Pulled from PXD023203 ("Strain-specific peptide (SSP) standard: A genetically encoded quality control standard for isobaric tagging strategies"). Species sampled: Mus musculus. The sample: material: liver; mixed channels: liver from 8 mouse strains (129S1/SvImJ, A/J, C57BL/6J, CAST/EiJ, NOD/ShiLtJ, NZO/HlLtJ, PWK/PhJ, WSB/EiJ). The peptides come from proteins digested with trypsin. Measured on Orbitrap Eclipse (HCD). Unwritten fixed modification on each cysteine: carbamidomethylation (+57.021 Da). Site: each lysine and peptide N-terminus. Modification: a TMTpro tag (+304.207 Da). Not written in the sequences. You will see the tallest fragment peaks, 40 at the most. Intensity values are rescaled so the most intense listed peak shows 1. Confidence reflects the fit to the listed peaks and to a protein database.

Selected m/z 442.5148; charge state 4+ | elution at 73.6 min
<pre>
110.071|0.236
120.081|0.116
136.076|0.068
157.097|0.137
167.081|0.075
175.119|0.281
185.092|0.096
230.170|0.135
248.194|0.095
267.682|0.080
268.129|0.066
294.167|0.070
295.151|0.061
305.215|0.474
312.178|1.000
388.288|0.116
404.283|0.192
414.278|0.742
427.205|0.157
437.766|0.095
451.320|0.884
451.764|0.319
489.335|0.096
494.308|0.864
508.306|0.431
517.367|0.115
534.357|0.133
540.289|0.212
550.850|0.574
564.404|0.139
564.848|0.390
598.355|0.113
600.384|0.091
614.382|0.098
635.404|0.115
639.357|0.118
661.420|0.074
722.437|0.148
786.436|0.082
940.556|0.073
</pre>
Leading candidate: MVRPGGLLVIDHR
Conf.: high
Monoisotopic mass: 1766.0310 Da
Precursor error: -0.5 ppm
Explained intensity: 41%
Bonds covered: 7 of 12
Protein match: Glycine N-methyltransferase (Gnmt, Q9QXF8)
Location: 164-176
Precursor neutral mass: 1766.030 Da
Specificity: one end was not made by the enzyme
Residues the ladder does not order: M1-G6
Fragment assignments: y2 at 312.178, intact tag at 305.215, b7++ at 508.306, b8++ at 564.848, b6++ at 451.764, y1 at 175.119, H immonium at 110.071, y4 at 540.289, y3 at 427.205, y5 at 639.357, b9++ at 614.382, y2-H2O at 294.167, y2-NH3 at 295.151